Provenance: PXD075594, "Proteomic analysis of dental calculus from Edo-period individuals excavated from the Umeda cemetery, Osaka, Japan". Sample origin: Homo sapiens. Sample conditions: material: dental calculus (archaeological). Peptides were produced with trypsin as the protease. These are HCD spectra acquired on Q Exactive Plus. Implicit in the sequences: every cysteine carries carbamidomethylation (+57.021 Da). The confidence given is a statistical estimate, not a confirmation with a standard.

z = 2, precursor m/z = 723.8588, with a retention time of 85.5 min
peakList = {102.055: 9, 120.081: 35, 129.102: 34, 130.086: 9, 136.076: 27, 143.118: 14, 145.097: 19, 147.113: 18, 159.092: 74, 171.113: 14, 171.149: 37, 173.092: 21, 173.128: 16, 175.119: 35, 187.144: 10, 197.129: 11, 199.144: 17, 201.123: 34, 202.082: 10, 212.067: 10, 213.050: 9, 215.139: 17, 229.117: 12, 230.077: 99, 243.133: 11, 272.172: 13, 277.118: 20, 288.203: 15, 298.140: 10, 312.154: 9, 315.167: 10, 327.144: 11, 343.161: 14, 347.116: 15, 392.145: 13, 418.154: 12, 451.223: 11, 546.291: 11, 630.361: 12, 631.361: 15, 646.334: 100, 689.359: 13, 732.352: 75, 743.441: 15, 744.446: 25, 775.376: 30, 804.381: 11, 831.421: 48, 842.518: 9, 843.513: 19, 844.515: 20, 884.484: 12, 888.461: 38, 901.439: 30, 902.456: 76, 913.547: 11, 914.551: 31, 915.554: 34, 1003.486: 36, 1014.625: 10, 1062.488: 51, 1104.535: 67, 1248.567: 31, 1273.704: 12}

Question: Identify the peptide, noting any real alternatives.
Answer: VVWCAVGEQ[Deamidated]ELR
Estimated confidence: probable, 95%

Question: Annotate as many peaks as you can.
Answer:
  102.055 Imm-E
  159.092 Imm-W
  171.149 a2+
  175.119 y1+
  199.144 b2+
  288.203 y2+
  418.154 internal-WCA
  546.291 y4+
  732.352 y6+
  831.421 y7+
  902.456 y8+
  1062.488 y9+
  1248.567 y10+

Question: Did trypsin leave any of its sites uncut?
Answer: None.

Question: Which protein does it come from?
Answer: Lactotransferrin (LTF, P02788), residues 364 to 375.

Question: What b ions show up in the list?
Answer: b2.